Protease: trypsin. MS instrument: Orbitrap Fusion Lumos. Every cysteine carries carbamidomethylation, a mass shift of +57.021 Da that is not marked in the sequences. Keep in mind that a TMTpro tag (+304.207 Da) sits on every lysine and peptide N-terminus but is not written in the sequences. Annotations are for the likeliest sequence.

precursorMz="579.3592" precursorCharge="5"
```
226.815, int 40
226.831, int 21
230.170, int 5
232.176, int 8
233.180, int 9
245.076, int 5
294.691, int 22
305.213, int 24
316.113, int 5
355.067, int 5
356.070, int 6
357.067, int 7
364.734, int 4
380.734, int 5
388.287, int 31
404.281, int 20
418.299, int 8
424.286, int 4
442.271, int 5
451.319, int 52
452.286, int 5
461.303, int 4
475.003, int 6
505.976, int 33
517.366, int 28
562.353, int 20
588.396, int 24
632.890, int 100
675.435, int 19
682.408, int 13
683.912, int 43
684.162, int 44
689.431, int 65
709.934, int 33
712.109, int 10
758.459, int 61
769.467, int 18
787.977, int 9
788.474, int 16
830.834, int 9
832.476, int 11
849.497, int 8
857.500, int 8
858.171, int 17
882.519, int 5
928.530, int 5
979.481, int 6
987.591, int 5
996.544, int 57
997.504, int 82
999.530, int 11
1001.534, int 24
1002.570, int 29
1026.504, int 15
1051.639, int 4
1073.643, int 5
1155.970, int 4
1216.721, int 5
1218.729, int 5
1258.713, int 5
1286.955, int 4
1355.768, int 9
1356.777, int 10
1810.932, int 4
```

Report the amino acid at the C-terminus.
Lysine (K)

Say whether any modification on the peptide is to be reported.
Negative.

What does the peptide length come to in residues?
Residues: 15.

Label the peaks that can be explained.
451.319 -> y(1) +K, 294.691 -> y(2)²⁺ +H, 689.431 -> y(3) +T, 380.734 -> y(4)²⁺ +A, 709.934 -> y(7)²⁺ +PKE, 758.459 -> y(8)²⁺ +P, 505.976 -> y(8)³⁺, 404.281 -> b(1) +V, 517.366 -> b(2) +I, 832.476 -> b(5) +AED, 632.890 -> b(6)²⁺ +K, 316.113 -> int(AED), 305.213 -> tag ion

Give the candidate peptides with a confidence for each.
VIAEDKLPPKEATHK
Match confidence: 0.99

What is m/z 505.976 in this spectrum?
m/z 505.976 is y(8)³⁺: the last 8 residues (PPKEATHK), charge 3+.

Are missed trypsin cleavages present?
The missed-cleavage count is 2, with no cut after K6 and K10.